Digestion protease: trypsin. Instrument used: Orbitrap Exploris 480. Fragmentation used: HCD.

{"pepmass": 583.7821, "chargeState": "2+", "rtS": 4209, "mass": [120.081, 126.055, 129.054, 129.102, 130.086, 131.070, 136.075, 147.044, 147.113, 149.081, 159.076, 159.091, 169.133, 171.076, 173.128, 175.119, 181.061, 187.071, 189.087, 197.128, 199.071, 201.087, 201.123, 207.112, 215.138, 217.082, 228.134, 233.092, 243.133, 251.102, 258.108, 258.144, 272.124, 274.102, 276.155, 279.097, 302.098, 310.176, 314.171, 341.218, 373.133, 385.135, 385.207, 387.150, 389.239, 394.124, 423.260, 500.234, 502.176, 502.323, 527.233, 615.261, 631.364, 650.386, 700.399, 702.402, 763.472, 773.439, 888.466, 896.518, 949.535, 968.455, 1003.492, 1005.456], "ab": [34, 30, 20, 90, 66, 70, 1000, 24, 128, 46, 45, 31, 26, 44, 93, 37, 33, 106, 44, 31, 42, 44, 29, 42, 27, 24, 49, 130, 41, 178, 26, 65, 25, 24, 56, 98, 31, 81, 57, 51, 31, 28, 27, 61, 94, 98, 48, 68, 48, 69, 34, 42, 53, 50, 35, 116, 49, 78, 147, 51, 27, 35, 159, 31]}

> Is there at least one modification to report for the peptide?
No modifications to list.

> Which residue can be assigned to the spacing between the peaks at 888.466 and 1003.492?
Gap of 115.026 observed, consistent with residue mass 115.027 for aspartate (D).

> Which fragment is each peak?
y(1) +K = 147.113, y(2) +E = 276.155, y(3) +L = 389.239, y(4) +L = 502.323, y(5) +E = 631.364, y(6) +A = 702.402, y(7) +A = 773.439, y(8) +D = 888.466, y(9) +D = 1003.492, b(2) +YD = 279.097, b(3) +D = 394.124, y(1)-H2O = 129.102, y(1)-NH3 = 130.086, y(2)-H2O = 258.144, a(2) = 251.102, internal DA-CO = 159.076, internal DA = 187.071, internal AE = 201.087, internal EL-CO = 215.138, internal EL = 243.133, internal DAA = 258.108, internal AAE = 272.124, internal DDA = 302.098, internal AEL = 314.171, internal DDAA = 373.133, internal AAEL = 385.207, internal DAAE = 387.150, imm Y = 136.075

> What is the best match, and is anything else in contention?
- YDDAAELLEK (confidence 99%)
Further peaks fit a co-eluting peptide: ESGEINILYK, 2+, precursor 583.31. Ions: b(2) = 217.082, b(3) = 274.102, y(2) = 310.176, y(3) = 423.260, y(5) = 650.386, y(6) = 763.472, y(8) = 949.535